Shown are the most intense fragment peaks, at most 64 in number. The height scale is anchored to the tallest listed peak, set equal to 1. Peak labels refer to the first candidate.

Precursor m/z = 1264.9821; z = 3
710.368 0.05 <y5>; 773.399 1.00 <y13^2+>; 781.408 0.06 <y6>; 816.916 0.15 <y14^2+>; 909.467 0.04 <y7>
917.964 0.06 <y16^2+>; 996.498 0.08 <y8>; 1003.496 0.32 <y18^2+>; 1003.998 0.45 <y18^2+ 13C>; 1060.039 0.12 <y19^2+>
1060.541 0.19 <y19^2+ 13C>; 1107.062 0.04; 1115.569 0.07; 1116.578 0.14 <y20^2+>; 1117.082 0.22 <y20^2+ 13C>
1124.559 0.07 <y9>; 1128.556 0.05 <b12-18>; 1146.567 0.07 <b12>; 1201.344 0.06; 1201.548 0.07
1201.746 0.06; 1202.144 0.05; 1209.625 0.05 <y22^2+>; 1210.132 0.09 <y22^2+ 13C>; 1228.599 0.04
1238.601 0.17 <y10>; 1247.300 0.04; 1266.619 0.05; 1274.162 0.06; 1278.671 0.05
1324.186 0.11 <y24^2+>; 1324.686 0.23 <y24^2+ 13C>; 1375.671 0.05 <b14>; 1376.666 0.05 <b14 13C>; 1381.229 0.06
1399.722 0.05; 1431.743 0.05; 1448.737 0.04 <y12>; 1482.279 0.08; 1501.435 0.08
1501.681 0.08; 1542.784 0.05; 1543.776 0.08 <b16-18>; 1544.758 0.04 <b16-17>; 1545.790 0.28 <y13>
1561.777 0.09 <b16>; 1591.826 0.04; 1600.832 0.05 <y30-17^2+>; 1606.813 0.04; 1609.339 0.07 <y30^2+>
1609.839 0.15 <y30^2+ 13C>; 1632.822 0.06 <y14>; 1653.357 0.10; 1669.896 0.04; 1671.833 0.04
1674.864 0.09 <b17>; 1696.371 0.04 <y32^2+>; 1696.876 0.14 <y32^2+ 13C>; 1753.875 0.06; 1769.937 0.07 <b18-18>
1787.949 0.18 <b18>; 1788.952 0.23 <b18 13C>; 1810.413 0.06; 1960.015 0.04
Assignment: SQSVSSPSATTLTQSVLLGNTTSPPLNQSQAQMYLR
Est. probability: 0.90
PTMs: none
Elemental formula: C160H266N46O58S
Residues whose order the peaks leave open: S1-V4, P7-L12, T13-Q14, S15-V16, G19-N20, P25-L26, Q32-R36

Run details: Sample: Mus musculus. Conditions of this sample: strain: mouse embryonic stem cells; material: nuclear extract; treatment: DSSO cross-linking; extract: anti-ARID1A immunoprecipitation, high-pH reversed-phase fractionated. The digesting enzyme was trypsin. How were the spectra acquired? On Orbitrap Fusion Lumos, using CID.